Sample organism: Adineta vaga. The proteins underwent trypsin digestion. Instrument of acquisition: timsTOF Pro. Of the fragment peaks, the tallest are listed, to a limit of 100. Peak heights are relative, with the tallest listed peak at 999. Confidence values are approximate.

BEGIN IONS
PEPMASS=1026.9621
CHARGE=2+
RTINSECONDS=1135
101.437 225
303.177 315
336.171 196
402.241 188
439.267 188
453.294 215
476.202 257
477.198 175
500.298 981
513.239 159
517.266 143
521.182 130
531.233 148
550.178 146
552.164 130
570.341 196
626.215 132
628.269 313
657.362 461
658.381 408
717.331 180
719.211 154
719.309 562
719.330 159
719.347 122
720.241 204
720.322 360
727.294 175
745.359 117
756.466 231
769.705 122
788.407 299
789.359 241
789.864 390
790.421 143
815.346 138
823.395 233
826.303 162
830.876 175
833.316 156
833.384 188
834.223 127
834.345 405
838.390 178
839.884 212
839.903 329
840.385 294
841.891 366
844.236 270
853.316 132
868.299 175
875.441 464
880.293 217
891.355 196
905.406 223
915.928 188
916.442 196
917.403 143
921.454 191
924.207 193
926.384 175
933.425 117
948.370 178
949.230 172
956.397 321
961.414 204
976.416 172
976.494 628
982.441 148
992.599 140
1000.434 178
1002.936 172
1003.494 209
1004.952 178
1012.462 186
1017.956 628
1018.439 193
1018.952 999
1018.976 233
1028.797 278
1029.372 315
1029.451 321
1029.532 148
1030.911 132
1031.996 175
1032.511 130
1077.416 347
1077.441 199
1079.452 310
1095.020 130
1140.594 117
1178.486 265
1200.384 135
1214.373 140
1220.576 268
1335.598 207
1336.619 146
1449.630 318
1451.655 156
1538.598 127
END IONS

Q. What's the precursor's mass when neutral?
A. The calculation (m/z − 1.00728) × 2 returns 2051.910 Da.

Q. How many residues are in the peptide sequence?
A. The peptide is 19 residues long.

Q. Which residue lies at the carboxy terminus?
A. Arginine, i.e. R.

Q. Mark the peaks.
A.
mz,ion
976.494,y9
1017.956,precursor-H2O++
875.441,y8
657.362,y6
834.345,b8
789.864,y14++ 13C
1449.630,y13
303.177,y2
788.407,y7
840.385,y15++ 13C
1178.486,b11
476.202,b5
789.359,y14++
839.884,y15++
1077.441,b10
570.341,y5
1018.439,precursor-NH3++
402.241,y3
830.876,y15-H2O++
719.330,b7

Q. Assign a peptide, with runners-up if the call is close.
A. STGETKDDQDTSMSAPVQR [0.99]

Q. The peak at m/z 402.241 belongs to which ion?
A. The signal at m/z 402.241 is annotated y3: the last 3 residues (VQR), charge 1+.

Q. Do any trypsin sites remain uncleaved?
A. Missed sites: 1, after K6.

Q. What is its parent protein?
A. Coatomer subunit beta (EDS130_LOCUS20576, A0A814PYV2, Adineta ricciae), residues 502 to 520 (not unique: other genes encoding it, 2).